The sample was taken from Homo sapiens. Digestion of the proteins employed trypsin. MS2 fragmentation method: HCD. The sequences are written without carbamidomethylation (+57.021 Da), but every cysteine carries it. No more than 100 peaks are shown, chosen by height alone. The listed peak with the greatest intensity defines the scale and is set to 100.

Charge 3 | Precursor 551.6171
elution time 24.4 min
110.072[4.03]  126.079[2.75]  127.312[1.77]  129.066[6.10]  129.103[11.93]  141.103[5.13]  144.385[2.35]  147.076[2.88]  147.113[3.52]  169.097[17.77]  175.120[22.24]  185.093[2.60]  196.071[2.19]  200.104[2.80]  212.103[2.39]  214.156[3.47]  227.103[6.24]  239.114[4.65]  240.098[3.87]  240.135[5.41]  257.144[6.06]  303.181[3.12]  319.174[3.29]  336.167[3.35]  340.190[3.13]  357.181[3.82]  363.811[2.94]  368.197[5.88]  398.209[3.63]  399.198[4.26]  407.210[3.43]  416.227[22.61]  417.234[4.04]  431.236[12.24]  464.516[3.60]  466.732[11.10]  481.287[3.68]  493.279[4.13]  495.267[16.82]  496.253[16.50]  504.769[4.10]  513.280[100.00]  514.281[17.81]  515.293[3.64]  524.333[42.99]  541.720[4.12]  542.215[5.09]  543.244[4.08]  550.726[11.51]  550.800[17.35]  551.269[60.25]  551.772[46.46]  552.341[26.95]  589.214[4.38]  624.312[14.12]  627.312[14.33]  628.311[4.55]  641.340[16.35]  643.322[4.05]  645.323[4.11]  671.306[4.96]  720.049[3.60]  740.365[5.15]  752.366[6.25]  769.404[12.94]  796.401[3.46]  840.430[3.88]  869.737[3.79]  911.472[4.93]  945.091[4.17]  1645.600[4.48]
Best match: QLSSSAAPAAQQPPGSR
Confidence in the match: very high, 99%
Precursor mass error: +1.0 ppm
Matched intensity: 48%
Bond coverage: 9 of 16
Protein's organism: Homo sapiens
Stretches of unproven order: Q1-A7, G15-S16
Ions assigned: 513.280 y(5), 416.227 y(4), 175.120 y(1), 514.281 y(5) iso1, 169.097 int. AP, 495.267 y(5)-H2O, 496.253 y(5)-NH3, 641.340 y(6), 627.312 b(7)-H2O, 624.312 y(6)-NH3, 769.404 y(7), 752.366 y(7)-NH3, 257.144 y(5) 2+, 368.197 int. PAAQ, 240.135 int. AAP, 141.103 int. AP-CO, 911.472 y(9), 628.311 b(7)-H2O iso1, 399.198 y(4)-NH3, 645.323 b(7), 504.769 y(10) 2+, 417.234 y(4) iso1, 840.430 y(8), 398.209 b(4)-H2O, 214.156 a(2), 319.174 y(3), 200.104 y(4)-NH3 2+